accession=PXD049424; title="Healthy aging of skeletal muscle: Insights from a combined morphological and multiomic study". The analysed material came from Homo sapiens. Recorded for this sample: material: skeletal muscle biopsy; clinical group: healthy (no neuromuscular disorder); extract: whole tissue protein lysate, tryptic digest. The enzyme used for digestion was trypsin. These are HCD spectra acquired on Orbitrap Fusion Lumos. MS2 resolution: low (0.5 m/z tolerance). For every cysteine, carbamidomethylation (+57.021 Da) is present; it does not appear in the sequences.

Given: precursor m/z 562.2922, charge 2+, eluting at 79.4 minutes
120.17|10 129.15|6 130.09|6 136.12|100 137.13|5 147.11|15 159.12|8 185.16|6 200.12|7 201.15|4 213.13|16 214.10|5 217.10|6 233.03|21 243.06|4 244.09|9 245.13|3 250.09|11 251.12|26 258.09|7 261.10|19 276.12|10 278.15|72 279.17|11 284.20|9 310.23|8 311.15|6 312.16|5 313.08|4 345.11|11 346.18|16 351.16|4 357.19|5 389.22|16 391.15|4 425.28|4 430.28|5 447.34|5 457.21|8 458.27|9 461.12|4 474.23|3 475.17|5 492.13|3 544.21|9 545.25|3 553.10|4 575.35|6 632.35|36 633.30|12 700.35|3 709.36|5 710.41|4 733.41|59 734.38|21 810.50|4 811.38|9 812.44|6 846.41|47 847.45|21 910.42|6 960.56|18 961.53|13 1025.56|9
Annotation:
- b2, 278.15
- y6, 733.41
- y7, 846.41
- y5, 632.35
- y7 iso1, 847.45
- y6 iso1, 734.38
- b2-NH3, 261.10
- y8, 960.56
- y3, 389.22
- y1, 147.11
- y8 iso1, 961.53
- y5 iso1, 633.30
- a2, 250.09
- y2, 276.12
- Imm-W, 159.12
- y2-H2O, 258.09
- y1-H2O, 129.15
- y4, 575.35
- b4-NH3, 475.17
- b3, 391.15
- b4-H2O, 474.23
- b4, 492.13
Suggested sequence: YNITGWLEK - 99%
Theoretical neutral mass: 1122.5710 Da
Error: -1.0 ppm
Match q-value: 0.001
Protein's organism: Homo sapiens
Precursor neutral mass: 1122.570 Da